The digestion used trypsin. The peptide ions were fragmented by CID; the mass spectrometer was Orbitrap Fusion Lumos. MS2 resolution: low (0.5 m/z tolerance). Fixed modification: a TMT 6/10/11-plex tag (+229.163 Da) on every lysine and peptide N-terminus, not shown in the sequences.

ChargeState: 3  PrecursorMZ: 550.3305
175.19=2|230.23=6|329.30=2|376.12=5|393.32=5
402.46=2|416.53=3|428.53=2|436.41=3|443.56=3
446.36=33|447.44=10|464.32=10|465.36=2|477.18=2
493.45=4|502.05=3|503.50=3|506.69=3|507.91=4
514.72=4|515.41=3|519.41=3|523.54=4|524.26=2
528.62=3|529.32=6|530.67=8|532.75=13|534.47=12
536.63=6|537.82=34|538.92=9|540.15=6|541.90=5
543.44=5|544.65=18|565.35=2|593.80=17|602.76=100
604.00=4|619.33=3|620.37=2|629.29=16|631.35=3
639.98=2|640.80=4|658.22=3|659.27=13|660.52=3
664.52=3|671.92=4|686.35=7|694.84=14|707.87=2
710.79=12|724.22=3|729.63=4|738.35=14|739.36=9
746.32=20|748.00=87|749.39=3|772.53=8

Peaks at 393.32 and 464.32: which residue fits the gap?
A gap of 71.00 fits alanine (A), residue mass 71.04.

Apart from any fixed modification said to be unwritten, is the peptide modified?
No, none.

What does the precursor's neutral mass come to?
M = (m/z − 1.00728) × 3 = 1647.970 Da.

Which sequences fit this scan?
YAPVAKDLASR [very strong]

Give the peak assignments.
y(1)+ at 175.19, b(1)+ at 393.32, y(4)+ at 446.36, y(4)+ isotope at 447.44, b(2)+ at 464.32, b(2)+ isotope at 465.36, b(7)++ at 602.76, y(10)++ at 629.29, b(8)++ at 659.27, b(4)+ at 660.52, b(9)++ at 694.84, b(10)++ at 738.35

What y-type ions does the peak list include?
y1, y4 and y10.

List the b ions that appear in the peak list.
b1, b2, b4, b7, b8, b9 and b10.